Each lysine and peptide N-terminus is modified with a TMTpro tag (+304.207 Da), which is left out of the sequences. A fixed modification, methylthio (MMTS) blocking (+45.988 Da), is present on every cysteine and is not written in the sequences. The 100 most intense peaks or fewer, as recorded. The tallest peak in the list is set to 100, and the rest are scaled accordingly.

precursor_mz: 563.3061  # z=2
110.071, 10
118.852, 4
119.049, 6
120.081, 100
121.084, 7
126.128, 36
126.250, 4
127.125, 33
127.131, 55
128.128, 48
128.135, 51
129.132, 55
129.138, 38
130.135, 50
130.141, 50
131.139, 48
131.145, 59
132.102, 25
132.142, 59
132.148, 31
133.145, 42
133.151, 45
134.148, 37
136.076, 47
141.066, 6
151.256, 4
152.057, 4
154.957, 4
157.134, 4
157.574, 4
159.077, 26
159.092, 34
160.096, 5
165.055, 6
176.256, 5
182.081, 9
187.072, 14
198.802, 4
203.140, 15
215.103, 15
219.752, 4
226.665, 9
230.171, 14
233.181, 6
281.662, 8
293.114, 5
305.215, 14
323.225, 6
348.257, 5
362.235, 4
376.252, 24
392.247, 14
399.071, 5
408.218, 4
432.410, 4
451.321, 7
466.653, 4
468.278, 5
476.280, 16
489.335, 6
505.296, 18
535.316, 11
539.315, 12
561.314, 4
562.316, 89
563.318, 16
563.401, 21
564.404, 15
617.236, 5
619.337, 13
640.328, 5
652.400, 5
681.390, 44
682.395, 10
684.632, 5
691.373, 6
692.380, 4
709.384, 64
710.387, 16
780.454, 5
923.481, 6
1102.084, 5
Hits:
  AEGFVDAL 90%
Modifications: only the fixed ones
Formula: C45[13C]7H81N9[15N]2O16
Calculated monoisotopic mass: 1124.6038 Da
Precursor error: -5.5 ppm
Backbone bonds with an ion: 4 of 7
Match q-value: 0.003
Source protein: Far upstream element-binding protein 3 (FUBP3, Q96I24)
Residues: 16-23
Peptide ends: one end was not made by the enzyme
Order not shown by the fragments: G3-F4, V5-D6, A7-L8
Ions assigned:
120.081 immonium F
709.384 b4
132.142 reporter ion
131.145 reporter ion
129.132 reporter ion
127.131 reporter ion
128.135 reporter ion
130.135 reporter ion
130.141 reporter ion
128.128 reporter ion
131.139 reporter ion
133.151 reporter ion
681.390 a4
133.145 reporter ion
129.138 reporter ion
134.148 reporter ion
126.128 reporter ion
127.125 reporter ion
132.148 reporter ion
376.252 b1
505.296 b2
710.387 b4+i
203.140 y2
305.215 whole tag
682.395 a4+i
121.084 immonium F+i
923.481 b6
691.373 b4-H2O
348.257 a1
692.380 b4-H2O+i

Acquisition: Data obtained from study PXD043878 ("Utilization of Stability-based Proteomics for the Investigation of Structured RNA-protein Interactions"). Taxonomy: Homo sapiens. Recorded for this sample: strain: LNCaP; material: nuclear lysate. Enzyme: trypsin. The measurements used Orbitrap Exploris 480 as the mass spectrometer and HCD for fragmentation.